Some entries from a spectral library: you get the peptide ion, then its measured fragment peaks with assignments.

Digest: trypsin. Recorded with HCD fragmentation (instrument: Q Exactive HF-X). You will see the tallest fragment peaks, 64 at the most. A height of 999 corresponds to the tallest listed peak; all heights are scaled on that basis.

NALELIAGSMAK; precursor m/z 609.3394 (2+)
peak 110.073 / 149
peak 120.082 / 377
peak 129.104 / 247 (y(1)-H2O)
peak 130.088 / 140 (y(1)-NH3)
peak 131.119 / 239
peak 136.077 / 284
peak 141.068 / 146
peak 147.115 / 255 (y(1))
peak 157.136 / 163
peak 158.095 / 670 (a(2))
peak 169.136 / 338
peak 175.089 / 258
peak 175.121 / 139
peak 183.115 / 341
peak 185.132 / 196
peak 186.090 / 579 (b(2))
peak 187.074 / 140
peak 197.131 / 232
peak 201.126 / 999 (y(2)-NH3)
peak 204.137 / 132
peak 211.111 / 165
peak 215.142 / 158
peak 218.153 / 132 (y(2))
peak 225.127 / 139
peak 229.121 / 511
peak 235.111 / 143
peak 242.153 / 306 (IAG internal)
peak 243.136 / 283
peak 262.121 / 188
peak 270.112 / 301
peak 282.149 / 151 (b(3)-NH3)
peak 284.174 / 124
peak 288.121 / 233
peak 296.201 / 201
peak 299.175 / 508 (b(3))
peak 300.936 / 295
peak 316.170 / 139
peak 324.196 / 238
peak 333.159 / 125
peak 335.180 / 142
peak 341.148 / 131
peak 355.076 / 131
peak 369.182 / 123
peak 428.221 / 205 (b(4))
peak 434.247 / 141
peak 493.252 / 319 (y(5))
peak 513.312 / 294
peak 514.322 / 155
peak 544.286 / 192
peak 564.288 / 604 (y(6))
peak 662.365 / 193
peak 677.373 / 439 (y(7))
peak 702.385 / 128
peak 730.416 / 143
peak 790.460 / 458 (y(8))
peak 829.487 / 220
peak 902.511 / 270
peak 903.503 / 131
peak 919.504 / 526 (y(9))
peak 977.526 / 287
peak 1024.604 / 237
peak 1025.609 / 704
peak 1026.613 / 805
peak 1032.588 / 267 (y(10))
Certainty: near certain

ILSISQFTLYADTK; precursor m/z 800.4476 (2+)
peak 120.083 / 82 (imm F)
peak 129.104 / 84 (y(1)-H2O)
peak 130.088 / 39 (y(1)-NH3)
peak 136.077 / 213 (imm Y)
peak 147.115 / 90 (y(1))
peak 173.131 / 331 (LS-CO internal)
peak 175.122 / 53
peak 185.167 / 78
peak 199.111 / 34
peak 199.183 / 999 (a(2))
peak 201.126 / 247 (LS internal)
peak 213.163 / 359
peak 216.101 / 100 (SQ internal)
peak 227.178 / 711 (b(2))
peak 229.122 / 36
peak 233.135 / 46
peak 248.164 / 223 (y(2))
peak 260.090 / 131
peak 270.149 / 49 (SIS-H2O internal)
peak 281.227 / 43
peak 288.160 / 65 (SIS internal)
peak 296.201 / 569 (b(3)-H2O)
peak 300.935 / 85
peak 314.212 / 454 (b(3))
peak 326.248 / 367
peak 363.193 / 112 (y(3))
peak 381.291 / 88
peak 383.234 / 82
peak 398.210 / 40
peak 399.302 / 55
peak 409.286 / 118 (b(4)-H2O)
peak 418.713 / 40
peak 434.230 / 217 (y(4))
peak 559.294 / 63
peak 577.308 / 47
peak 580.791 / 78
peak 597.295 / 277 (y(5))
peak 628.321 / 36
peak 637.341 / 39
peak 678.351 / 40 (y(12)-H2O²⁺)
peak 700.370 / 37
peak 710.381 / 162 (y(6))
peak 711.371 / 35
peak 741.396 / 54
peak 759.409 / 41
peak 811.428 / 333 (y(7))
peak 940.486 / 38 (y(8)-H2O)
peak 958.499 / 369 (y(8))
peak 990.505 / 48
peak 1005.501 / 64
peak 1069.537 / 80 (y(9)-NH3)
peak 1086.564 / 159 (y(9))
peak 1109.611 / 34
peak 1110.624 / 58
peak 1111.618 / 58
peak 1138.577 / 37
peak 1155.604 / 70
peak 1156.575 / 40 (y(10)-NH3)
peak 1160.579 / 466
peak 1173.595 / 774 (y(10))
peak 1226.639 / 37
peak 1286.681 / 127 (y(11))
peak 1373.713 / 547 (y(12))
peak 1486.792 / 38 (y(13))
Certainty: near certain